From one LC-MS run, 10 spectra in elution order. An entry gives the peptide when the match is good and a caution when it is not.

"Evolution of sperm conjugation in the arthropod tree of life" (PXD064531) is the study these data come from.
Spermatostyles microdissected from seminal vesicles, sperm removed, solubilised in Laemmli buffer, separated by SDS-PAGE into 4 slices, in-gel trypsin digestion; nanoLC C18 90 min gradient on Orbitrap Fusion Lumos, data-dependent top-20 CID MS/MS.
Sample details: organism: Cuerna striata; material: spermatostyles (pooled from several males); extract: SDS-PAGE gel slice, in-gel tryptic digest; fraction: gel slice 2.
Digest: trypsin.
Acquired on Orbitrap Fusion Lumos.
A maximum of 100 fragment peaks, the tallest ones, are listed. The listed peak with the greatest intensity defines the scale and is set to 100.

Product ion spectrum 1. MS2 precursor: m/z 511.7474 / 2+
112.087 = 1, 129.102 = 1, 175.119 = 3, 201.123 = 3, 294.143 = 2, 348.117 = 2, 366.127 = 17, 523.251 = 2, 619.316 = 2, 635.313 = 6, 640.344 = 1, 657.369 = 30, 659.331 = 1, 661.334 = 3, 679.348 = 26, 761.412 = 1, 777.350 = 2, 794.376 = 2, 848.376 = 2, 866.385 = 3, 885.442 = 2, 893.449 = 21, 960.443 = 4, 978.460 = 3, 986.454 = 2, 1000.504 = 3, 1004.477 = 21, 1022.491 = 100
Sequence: EVDPIGTGGR plus a sodium ion in place of a proton (+21.982 Da), site not determined, probability 40%; other, probability 60%
Labelled peaks:
112.09: Imm-R-NH3
175.12: y1
201.12: a2
348.12: b3-H2O
366.13: b3
640.34: y7-NH3
657.37: y7
777.35: y8-NH3
794.38: y8
848.38: b9
893.45: y9
1022.49: prec

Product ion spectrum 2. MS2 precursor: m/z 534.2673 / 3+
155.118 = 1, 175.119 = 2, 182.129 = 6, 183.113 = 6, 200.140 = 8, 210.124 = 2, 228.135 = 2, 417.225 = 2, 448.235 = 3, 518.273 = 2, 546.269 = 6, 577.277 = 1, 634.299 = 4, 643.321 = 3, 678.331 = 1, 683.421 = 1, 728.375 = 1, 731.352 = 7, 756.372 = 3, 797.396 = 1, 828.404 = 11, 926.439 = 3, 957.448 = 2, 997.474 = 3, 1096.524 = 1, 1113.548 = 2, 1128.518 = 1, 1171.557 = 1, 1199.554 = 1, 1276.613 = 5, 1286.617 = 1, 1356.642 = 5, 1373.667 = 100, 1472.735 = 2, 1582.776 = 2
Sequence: QVPYREPPGEAMAR, probability 99%
Cleavages seen: 12 of 13 | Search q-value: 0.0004
Labelled peaks:
175.12: y1
200.14: a2
210.12: b2-H2O
228.14: b2
417.23: internal PYR
448.24: y4
546.27: internal PYRE
577.28: y5
634.30: y6
643.32: internal PYREP
678.33: b12++
731.35: y7
756.37: b6-NH3
828.40: y8
957.45: y9
1096.52: y10-NH3
1113.55: y10
1276.61: y11
1356.64: y12-NH3
1373.67: y12
1472.74: y13

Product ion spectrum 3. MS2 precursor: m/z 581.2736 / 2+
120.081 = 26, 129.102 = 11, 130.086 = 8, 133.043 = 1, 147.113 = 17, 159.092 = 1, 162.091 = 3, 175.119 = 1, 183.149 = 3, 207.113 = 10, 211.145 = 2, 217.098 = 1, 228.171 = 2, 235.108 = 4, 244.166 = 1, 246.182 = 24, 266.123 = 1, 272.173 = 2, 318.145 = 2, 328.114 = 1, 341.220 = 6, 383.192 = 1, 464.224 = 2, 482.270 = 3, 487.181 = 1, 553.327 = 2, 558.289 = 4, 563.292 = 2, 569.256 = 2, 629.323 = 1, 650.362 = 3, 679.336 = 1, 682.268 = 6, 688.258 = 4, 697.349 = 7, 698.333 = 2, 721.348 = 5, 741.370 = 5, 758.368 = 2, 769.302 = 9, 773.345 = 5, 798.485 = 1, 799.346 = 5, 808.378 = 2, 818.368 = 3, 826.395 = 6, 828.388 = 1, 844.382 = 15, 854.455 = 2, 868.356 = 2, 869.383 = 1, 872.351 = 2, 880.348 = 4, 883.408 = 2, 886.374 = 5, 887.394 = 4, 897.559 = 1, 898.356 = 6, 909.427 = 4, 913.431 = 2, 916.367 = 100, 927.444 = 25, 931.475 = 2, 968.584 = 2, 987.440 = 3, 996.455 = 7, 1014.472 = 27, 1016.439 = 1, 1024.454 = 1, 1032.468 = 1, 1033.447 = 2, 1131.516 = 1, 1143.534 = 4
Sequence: FSTESNIDVK + a sodium ion in place of a proton (+21.982 Da) (site open), probability 90%
Labelled peaks:
120.08: Imm-F
129.10: y1-H2O
130.09: y1-NH3
147.11: y1
207.11: a2
217.10: b2-H2O
228.17: y2-H2O
235.11: b2
246.18: y2
318.15: b3-H2O
464.22: y8++
487.18: b4
688.26: b6
808.38: y7-H2O
826.40: y7
898.36: b8-H2O
909.43: y8-H2O
916.37: b8
927.44: y8
996.46: y9-H2O
1014.47: y9

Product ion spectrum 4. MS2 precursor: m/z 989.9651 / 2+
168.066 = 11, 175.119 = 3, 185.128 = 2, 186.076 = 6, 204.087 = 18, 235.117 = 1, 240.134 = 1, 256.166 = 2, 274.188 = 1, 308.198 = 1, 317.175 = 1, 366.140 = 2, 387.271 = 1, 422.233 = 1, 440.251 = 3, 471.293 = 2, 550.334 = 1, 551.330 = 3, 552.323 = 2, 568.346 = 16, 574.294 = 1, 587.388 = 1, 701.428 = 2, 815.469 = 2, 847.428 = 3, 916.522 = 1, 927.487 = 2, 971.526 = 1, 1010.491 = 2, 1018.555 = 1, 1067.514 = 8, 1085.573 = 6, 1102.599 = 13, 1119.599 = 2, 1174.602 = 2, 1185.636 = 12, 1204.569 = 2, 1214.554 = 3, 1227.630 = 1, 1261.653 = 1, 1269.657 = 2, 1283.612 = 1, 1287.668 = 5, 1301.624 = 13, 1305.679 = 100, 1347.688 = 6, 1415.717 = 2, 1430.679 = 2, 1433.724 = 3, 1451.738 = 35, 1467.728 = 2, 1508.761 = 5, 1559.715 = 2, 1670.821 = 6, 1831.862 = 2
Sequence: ALAYEEPHGYSSVGENVR with an M+1 precursor, probability 90%
Cleavages seen: 12 of 17 | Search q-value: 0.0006
Labelled peaks:
175.12: y1
185.13: b2
256.17: b3
274.19: y2
574.29: y5
847.43: y8
1010.49: y9
1067.51: y10
1204.57: y11
1283.61: y12-H2O
1301.62: y12
1430.68: y13
1559.72: y14

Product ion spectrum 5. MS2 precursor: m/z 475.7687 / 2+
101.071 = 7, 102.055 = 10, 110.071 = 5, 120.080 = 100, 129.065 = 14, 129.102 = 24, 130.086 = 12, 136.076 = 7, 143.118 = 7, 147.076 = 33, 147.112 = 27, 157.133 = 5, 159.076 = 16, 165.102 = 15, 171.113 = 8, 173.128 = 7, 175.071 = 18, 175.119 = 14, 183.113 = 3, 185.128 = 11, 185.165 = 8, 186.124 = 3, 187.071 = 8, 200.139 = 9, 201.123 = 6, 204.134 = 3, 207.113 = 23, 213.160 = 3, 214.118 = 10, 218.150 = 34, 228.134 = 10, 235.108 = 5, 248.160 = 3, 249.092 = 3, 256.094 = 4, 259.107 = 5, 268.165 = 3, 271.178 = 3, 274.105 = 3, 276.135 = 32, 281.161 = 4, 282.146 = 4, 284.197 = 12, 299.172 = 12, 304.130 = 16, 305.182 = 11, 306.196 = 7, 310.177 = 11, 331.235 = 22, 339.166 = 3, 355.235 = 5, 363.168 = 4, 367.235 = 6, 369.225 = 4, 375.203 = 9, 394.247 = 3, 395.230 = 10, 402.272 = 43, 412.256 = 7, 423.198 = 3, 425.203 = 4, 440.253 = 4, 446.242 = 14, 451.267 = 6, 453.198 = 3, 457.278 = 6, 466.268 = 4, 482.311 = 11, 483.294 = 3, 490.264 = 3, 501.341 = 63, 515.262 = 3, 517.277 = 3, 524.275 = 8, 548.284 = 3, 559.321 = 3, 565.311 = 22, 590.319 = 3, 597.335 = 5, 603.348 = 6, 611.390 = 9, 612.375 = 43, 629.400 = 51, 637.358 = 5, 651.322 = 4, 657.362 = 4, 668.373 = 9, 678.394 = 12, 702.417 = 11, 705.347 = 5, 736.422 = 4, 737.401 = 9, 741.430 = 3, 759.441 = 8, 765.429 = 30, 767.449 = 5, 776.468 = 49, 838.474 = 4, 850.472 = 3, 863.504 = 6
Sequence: VNVIVDYK with an M+1 precursor, probability 85%; other, probability 15%
Cleavages seen: 7 of 7 | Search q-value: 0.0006
Labelled peaks:
129.10: y1-H2O
130.09: y1-NH3
136.08: Imm-Y
147.11: y1
186.12: a2
214.12: b2
310.18: y2
425.20: y3
466.27: prec-H2O++
524.28: y4
637.36: y5
736.42: y6
850.47: y7

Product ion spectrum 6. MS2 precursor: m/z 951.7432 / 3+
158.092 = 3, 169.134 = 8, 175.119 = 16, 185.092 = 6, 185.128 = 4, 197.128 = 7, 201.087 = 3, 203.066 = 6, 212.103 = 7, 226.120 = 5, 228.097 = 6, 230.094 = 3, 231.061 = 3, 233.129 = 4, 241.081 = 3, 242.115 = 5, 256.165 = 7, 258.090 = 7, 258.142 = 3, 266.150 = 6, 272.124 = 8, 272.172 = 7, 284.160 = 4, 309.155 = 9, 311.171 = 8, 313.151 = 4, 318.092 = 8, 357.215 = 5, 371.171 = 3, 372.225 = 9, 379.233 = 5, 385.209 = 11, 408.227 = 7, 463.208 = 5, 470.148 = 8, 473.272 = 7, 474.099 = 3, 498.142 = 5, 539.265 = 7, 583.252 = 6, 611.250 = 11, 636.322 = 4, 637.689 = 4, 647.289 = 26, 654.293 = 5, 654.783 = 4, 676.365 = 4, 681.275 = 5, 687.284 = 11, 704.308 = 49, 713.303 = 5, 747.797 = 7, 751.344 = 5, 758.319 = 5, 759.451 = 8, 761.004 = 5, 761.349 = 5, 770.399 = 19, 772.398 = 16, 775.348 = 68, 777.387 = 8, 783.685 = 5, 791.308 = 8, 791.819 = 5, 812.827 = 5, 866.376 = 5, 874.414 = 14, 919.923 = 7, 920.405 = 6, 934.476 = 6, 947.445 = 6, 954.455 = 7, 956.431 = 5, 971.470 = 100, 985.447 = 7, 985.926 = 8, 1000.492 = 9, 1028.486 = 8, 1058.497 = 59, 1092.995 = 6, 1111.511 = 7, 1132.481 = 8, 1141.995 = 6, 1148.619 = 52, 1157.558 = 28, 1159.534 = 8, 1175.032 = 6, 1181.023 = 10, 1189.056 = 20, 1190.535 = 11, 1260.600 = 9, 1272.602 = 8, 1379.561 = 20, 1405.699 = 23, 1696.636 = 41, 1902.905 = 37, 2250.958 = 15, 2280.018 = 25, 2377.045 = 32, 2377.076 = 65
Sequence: SDDGTPPNVMGLSSGQDVSPVAGPSGAC(cam)R with a calcium ion in place of two protons (+37.947 Da) (unlocalised), probability 90%
Labelled peaks:
158.09: y1-NH3
175.12: y1
203.07: b2
226.12: internal AGP
242.12: internal GPS
258.14: internal GLS
266.15: internal VSP-H2O
284.16: internal VSP
309.16: internal PPN
311.17: internal PNV
313.15: internal AGPS
318.09: b3
463.21: y4
539.27: internal PPNVM
647.29: y6
687.28: y7-NH3
704.31: y7
758.32: y8-NH3
775.35: y8
791.82: y16++
874.41: y9
920.41: y19++
954.46: y10-NH3
971.47: y10
985.93: y20++
1058.50: y11
1132.48: y23-NH3++
1157.56: y12
1181.02: y24-NH3++
1696.64: b17

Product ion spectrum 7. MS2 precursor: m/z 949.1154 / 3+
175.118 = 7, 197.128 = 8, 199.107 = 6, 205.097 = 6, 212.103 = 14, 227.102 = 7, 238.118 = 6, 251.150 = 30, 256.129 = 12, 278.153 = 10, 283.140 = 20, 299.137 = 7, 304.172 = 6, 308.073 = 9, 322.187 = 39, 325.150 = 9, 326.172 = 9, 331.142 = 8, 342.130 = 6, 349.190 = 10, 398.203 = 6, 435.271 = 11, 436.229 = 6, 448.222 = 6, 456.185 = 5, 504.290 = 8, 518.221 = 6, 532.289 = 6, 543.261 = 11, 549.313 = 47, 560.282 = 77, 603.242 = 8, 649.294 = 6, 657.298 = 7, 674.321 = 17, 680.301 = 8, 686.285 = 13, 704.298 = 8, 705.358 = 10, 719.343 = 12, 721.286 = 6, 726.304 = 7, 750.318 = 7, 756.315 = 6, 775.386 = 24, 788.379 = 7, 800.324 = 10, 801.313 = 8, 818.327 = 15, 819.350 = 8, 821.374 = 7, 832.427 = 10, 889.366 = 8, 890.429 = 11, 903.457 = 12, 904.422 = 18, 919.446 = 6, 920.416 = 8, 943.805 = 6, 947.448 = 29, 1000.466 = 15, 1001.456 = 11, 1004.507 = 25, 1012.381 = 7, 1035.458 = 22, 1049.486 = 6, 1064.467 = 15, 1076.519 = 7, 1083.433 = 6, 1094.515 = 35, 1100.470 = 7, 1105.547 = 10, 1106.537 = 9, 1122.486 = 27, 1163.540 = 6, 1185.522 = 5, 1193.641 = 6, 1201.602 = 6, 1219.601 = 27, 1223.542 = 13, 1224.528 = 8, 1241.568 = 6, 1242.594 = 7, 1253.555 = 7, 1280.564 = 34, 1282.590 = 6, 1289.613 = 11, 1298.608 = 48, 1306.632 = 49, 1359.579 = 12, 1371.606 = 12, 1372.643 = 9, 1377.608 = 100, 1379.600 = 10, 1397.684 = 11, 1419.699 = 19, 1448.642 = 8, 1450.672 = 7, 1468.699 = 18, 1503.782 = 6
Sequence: LHAINPEN(deam)GFFGVAPGTSMETNPNAMK, probability 95%
Cleavages seen: 21 of 26 | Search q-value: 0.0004
Labelled peaks:
199.11: internal PE-CO
205.10: internal GF
212.10: internal NP
227.10: internal PE
238.12: internal PGT-H2O
251.15: b2
256.13: internal PGT
278.15: y2
283.14: internal PNA
304.17: b3-H2O
322.19: b3
342.13: internal PEN(deam)
349.19: y3
435.27: b4
436.23: internal HAIN
532.29: b5-NH3
543.26: y5-NH3
549.31: b5
560.28: y5
603.24: internal PGTSME
657.30: y6-NH3
674.32: y6
680.30: y13-H2O++
775.39: y7
890.43: b8
904.42: y8
947.45: b9
1035.46: y9
1076.52: b10-H2O
1094.52: b10
1100.47: y21++
1122.49: y10
1223.54: y11
1253.56: y24-H2O++
1280.56: y12
1298.61: b12
1359.58: y13-H2O
1377.61: y13
1397.68: b13
1448.64: y14
1468.70: b14

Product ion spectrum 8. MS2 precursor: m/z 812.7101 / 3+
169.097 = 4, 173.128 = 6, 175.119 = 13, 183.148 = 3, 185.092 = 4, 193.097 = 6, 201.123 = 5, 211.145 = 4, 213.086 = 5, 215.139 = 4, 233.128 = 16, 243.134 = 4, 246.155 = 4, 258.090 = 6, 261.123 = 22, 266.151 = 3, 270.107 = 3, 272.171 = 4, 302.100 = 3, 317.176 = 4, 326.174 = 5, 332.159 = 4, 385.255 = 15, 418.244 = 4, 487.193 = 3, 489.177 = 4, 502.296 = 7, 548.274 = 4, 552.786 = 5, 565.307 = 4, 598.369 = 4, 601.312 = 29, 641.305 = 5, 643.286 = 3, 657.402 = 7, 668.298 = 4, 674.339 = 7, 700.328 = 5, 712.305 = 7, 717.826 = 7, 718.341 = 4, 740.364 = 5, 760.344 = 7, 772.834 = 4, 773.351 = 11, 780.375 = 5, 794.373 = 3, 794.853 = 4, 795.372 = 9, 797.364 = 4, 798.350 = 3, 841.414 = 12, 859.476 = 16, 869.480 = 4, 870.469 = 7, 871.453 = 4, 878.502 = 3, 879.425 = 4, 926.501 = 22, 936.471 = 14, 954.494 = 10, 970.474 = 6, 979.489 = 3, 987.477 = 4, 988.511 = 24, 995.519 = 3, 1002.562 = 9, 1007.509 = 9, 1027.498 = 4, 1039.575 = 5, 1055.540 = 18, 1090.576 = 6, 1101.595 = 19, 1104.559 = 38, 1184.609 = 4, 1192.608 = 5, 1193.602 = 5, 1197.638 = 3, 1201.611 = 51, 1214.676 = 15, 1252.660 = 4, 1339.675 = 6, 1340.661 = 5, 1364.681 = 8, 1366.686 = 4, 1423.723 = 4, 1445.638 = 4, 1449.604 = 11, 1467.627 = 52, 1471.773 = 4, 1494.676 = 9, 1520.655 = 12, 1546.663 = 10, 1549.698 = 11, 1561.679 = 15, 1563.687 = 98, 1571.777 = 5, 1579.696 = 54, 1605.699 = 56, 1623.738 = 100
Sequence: GYPC(cam)SLWTMFHTLTVHEEAR with an M+1 precursor, probability 90%
Cleavages seen: 12 of 19 | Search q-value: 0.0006
Labelled peaks:
175.12: y1
193.10: a2
246.16: y2
641.31: y5
740.36: y6
841.41: y7
879.43: y14++
936.47: y8-H2O
954.49: y8
970.47: y16-H2O++
979.49: y16++
1055.54: y9
1192.61: y10
1193.60: y10 M+1
1339.68: y11
1571.78: y13

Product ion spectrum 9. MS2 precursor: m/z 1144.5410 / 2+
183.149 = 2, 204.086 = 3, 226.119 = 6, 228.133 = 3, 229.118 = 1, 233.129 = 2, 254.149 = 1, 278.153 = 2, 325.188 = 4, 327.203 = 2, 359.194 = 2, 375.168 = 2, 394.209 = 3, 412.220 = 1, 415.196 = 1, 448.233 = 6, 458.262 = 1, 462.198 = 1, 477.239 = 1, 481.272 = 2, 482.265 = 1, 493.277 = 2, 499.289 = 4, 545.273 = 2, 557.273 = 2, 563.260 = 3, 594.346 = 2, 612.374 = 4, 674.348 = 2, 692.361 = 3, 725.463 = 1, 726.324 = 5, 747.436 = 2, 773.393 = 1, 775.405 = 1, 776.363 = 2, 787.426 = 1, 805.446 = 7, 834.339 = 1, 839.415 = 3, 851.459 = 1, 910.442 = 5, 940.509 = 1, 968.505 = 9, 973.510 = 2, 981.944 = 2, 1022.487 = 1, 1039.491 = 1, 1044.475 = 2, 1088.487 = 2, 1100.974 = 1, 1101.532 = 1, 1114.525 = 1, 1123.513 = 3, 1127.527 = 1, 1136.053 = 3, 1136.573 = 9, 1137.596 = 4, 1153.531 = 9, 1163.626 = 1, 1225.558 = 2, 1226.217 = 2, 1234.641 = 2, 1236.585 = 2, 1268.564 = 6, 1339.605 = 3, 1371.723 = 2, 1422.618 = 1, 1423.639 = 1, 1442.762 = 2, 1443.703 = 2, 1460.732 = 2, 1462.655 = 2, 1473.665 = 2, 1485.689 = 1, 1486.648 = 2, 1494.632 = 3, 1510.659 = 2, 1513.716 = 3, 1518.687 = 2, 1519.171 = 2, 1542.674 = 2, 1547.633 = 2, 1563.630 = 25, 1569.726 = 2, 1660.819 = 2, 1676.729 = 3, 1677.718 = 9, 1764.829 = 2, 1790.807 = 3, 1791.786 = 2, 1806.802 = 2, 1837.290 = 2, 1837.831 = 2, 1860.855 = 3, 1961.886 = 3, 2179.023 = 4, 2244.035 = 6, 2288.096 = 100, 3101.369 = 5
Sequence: INVTALLPMYENMPSENAMK with a sodium ion in place of a proton (+21.982 Da); the site is not settled, probability 40%; other, probability 60%
Labelled peaks:
228.13: b2
278.15: y2
327.20: b3
481.27: b5-H2O
482.27: b5-NH3
499.29: b5
612.37: b6
725.46: b7
776.36: y7
1563.63: y13
1676.73: y14
1860.86: y16
1961.89: y17
2288.10: prec

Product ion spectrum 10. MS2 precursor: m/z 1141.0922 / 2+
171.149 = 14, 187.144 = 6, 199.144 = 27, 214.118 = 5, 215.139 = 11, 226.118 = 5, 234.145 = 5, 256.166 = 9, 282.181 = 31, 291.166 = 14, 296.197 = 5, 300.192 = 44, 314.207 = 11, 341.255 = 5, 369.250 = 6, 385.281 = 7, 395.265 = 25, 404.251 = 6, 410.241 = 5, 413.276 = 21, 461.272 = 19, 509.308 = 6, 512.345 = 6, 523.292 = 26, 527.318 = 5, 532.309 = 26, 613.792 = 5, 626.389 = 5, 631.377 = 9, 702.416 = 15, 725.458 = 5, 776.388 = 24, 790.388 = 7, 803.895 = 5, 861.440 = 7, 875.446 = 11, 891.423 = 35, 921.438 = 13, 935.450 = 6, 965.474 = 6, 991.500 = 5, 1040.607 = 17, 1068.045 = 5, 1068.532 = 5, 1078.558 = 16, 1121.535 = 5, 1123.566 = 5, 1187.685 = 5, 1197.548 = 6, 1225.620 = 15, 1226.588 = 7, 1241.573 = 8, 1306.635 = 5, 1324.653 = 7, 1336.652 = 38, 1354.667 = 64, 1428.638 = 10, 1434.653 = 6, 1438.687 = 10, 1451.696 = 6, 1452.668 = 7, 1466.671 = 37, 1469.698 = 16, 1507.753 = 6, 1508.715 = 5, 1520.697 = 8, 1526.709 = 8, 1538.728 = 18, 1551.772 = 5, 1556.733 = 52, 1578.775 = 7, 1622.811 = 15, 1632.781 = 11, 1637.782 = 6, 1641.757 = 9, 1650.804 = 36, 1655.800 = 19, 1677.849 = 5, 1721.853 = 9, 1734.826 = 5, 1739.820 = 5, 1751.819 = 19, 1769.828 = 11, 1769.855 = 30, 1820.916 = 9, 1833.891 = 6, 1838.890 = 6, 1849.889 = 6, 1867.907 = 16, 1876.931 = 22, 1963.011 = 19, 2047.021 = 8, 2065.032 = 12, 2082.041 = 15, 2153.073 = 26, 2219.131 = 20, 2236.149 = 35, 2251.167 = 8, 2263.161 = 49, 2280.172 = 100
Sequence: VVTLVNVSDEFPQIAVAGLGSK, carrying a calcium ion in place of two protons (+37.947 Da) at an undetermined site, probability 90%
Labelled peaks:
171.15: a2
187.14: internal TL-CO
199.14: b2
214.12: internal VN
215.14: internal TL
226.12: internal PQ
234.15: y2
282.18: b3-H2O
291.17: y3
296.20: internal VTL-H2O
300.19: b3
314.21: internal VTL
385.28: a4
395.27: b4-H2O
404.25: y4
410.24: internal PQIA
413.28: b4
461.27: y5
509.31: internal PQIAV
512.35: b5
532.31: y6
626.39: b6
631.38: y7
702.42: y8
725.46: b7
991.50: y19++
1040.61: y11
1187.69: y12
1241.57: b11
1336.65: y13-H2O
1354.67: y13
1451.70: y14-H2O
1452.67: y14-NH3
1469.70: y14
1538.73: y15-H2O
1556.73: y15
1622.81: a15
1637.78: y16-H2O
1650.80: b15
1655.80: y16
1751.82: y17-H2O
1769.83: y17
1820.92: b17
2065.03: y20-H2O